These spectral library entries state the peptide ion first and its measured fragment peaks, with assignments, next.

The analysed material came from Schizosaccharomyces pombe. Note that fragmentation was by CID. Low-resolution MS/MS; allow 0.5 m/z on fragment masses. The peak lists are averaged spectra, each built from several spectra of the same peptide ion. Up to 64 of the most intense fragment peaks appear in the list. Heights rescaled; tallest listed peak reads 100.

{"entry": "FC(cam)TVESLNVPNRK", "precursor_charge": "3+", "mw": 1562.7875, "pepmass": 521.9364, "mz_values": [165.10, 183.10, 257.80, 281.10, 282.30, 283.10, 291.20, 308.10, 318.20, 386.20, 407.80, 409.20, 413.70, 414.90, 420.70, 462.20, 464.50, 473.30, 479.90, 485.80, 486.80, 490.10, 493.30, 494.20, 496.00, 497.40, 499.60, 503.40, 504.20, 505.20, 506.90, 509.40, 510.60, 512.20, 513.60, 514.30, 515.40, 528.90, 569.30, 578.50, 584.10, 595.40, 613.40, 614.30, 620.00, 621.10, 624.50, 628.80, 629.90, 634.00, 646.00, 654.30, 654.80, 667.70, 668.30, 675.80, 676.90, 700.30, 706.30, 708.70, 709.10, 725.20, 727.50, 951.30], "intensity_values": [3, 1, 1, 1, 1, 2, 5, 9, 1, 4, 2, 2, 32, 1, 1, 1, 6, 2, 3, 22, 5, 1, 1, 2, 1, 1, 1, 3, 8, 3, 1, 3, 3, 6, 2, 8, 2, 10, 1, 19, 1, 1, 2, 1, 7, 2, 1, 100, 19, 2, 2, 1, 2, 1, 1, 1, 4, 2, 1, 2, 10, 1, 1, 1], "label": ["", "", "", "", "", "", "", "b2", "", "y10+++", "", "", "y11-H2O+++", "", "", "", "y8++", "", "", "", "", "", "", "", "", "", "", "", "", "", "", "", "", "", "", "y4", "y4 isotope", "y9++", "", "y10++", "", "", "", "", "y11-H2O++", "", "", "y11++", "", "", "", "", "", "", "", "", "", "", "", "", "y12++", "", "", ""]}
Estimated probability: 99%